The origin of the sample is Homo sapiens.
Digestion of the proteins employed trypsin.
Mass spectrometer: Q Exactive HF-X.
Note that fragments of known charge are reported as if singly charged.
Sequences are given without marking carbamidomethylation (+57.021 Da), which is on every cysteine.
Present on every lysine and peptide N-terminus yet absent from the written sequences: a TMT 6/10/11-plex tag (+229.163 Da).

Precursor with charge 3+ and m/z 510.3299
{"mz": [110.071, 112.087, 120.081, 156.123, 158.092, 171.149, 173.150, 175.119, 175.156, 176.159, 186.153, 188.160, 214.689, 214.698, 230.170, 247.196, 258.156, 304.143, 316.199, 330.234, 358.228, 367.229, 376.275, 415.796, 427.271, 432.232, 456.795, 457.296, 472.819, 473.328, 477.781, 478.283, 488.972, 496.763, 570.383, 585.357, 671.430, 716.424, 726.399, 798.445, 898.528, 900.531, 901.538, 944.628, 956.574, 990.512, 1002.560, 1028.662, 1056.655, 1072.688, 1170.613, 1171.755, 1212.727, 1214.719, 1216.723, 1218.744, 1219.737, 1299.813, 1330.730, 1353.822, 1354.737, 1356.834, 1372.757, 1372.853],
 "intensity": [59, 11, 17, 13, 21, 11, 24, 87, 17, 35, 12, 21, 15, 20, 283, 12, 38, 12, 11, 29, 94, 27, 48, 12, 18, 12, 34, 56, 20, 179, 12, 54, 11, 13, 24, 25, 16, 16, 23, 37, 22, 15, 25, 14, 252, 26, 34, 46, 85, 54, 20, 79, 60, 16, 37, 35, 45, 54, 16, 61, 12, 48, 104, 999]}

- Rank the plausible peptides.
  QVQNKPK
Assignment confidence: 99%
Runners-up: none found

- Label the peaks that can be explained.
  230.170: tag ion
330.234: a1
358.228: b1
376.275: y1
415.796: y3^2+
457.296: b2
472.819: y4^2+
473.328: y2
585.357: b3
944.628: y4
1028.662: a5
1056.655: b5
1072.688: y5
1171.755: y6

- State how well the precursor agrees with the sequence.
  The m/z should be 510.3308 in theory, so the error is -1.7 ppm.

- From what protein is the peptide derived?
  Cell division cycle protein 27 homolog (CDC27, P30260), residues 257 to 263.